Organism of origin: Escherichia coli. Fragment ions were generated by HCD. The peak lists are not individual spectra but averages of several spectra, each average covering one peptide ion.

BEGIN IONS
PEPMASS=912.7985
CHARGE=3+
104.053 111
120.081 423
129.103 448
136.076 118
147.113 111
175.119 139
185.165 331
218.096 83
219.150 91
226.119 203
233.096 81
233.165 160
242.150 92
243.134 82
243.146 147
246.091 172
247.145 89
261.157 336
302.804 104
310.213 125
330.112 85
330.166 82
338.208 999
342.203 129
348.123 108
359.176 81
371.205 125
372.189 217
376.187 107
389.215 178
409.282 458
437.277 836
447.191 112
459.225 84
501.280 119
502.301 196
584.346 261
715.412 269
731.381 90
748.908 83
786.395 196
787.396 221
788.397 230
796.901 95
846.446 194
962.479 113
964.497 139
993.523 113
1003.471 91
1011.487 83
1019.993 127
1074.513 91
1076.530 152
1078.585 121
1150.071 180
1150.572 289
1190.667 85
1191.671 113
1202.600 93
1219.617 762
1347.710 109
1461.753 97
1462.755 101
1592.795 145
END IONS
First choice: Q(pyro)ILVFLDTMVMN(deam)KPEFMGGVIQNK, very high
Chemical formula: C124H198N28O35S3; Monoisotopic mass: 2735.3737 Da; Bonds covered: 12 of 23
Assigned peaks:
147.11 → y1
261.16 → y2
389.22 → y3
502.30 → y4
715.41 → y7
846.45 → y8
993.52 → y9
1219.62 → y11
1347.71 → y12
1150.57 → y20++
338.21 → b3
437.28 → b4
584.35 → b5
1011.49 → b17++
129.10 → y1-H2O
243.15 → y2-H2O
371.21 → y3-H2O
372.19 → y3-NH3
1202.60 → y11-NH3
310.21 → a3
409.28 → a4
219.15 → internal VF-CO
233.10 → internal TM
242.15 → internal IQ
246.09 → internal MGG
247.15 → internal VF
330.11 → internal DTM-H2O
330.17 → internal LDT
348.12 → internal DTM
376.19 → internal FLD
447.19 → internal DTMV
104.05 → imm M
120.08 → imm F